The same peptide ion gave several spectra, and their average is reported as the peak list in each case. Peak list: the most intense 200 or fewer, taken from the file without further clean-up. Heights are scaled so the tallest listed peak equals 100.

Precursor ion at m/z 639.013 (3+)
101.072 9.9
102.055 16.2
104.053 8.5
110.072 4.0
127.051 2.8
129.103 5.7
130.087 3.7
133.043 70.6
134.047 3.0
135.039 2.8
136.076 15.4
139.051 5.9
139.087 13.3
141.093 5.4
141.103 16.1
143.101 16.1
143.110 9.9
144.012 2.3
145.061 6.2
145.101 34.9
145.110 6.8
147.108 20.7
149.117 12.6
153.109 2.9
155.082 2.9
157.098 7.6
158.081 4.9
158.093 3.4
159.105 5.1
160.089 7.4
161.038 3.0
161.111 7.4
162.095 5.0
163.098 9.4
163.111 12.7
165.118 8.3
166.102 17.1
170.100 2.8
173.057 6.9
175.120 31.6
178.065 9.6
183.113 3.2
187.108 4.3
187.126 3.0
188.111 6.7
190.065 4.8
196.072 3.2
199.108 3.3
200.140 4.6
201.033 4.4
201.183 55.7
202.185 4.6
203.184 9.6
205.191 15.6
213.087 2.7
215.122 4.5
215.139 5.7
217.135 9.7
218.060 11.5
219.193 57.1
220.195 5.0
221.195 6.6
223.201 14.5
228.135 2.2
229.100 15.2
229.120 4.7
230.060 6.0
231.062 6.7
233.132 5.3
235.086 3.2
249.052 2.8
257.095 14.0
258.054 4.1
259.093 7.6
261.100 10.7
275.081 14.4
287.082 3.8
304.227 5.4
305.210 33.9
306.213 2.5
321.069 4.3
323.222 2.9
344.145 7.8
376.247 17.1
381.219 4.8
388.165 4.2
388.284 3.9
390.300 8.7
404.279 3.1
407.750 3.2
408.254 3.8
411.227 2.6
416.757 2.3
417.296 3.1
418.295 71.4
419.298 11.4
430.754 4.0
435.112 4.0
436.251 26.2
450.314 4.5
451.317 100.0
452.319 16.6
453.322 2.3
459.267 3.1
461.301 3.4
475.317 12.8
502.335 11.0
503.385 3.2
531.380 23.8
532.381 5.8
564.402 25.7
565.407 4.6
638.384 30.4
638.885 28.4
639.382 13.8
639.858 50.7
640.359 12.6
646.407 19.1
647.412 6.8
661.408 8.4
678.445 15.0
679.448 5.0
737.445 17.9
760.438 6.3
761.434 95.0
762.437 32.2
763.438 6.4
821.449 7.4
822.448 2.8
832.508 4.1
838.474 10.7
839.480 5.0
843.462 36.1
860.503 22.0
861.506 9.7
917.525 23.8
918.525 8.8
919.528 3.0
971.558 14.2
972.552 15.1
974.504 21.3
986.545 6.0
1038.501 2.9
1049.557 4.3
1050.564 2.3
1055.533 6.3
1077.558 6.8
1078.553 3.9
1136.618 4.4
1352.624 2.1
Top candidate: (itraq8)-LIDDVGC(cam)C(cam)NLK(itraq8) (confidence 0.99)
Mods: an iTRAQ 8-plex tag on the N-terminus, carbamidomethylation on C7, carbamidomethylation on C8 and an iTRAQ 8-plex tag on K11; Elemental formula: C67[13C]14H139N21[15N]2O25S2; Intensity explained: 39%; Order not fixed by the main ion series: none
Peaks accounted for:
451.317,y1
761.434,b4
418.295,b1
133.043,immonium C(cam)
305.210,whole tag
762.437,b4 13C
564.402,y2
531.380,b2
917.525,b6
860.503,b5
646.407,b3
452.319,y1 13C
678.445,y3
419.298,b1 13C
838.474,y4
861.506,b5 13C
918.525,b6 13C
390.300,a1
344.145,internal IDD
821.449,y4-NH3
1077.558,b7
647.412,b3 13C
763.438,b4 13C2
1055.533,y6
532.381,b2 13C
679.448,y3 13C
839.480,y4 13C
565.407,y2 13C
1049.557,a7
388.165,internal C(cam)NL
832.508,a5
435.112,internal C(cam)C(cam)N
1078.553,b7 13C
503.385,a2
919.528,b6 13C2
134.047,immonium C(cam) 13C
1038.501,y6-NH3
822.448,y4-NH3 13C
411.227,y4-NH3++
306.213,whole tag 13C
1050.564,a7 13C
453.322,y1 13C2

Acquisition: Organism(s): Escherichia coli. Fragmentation mode: HCD.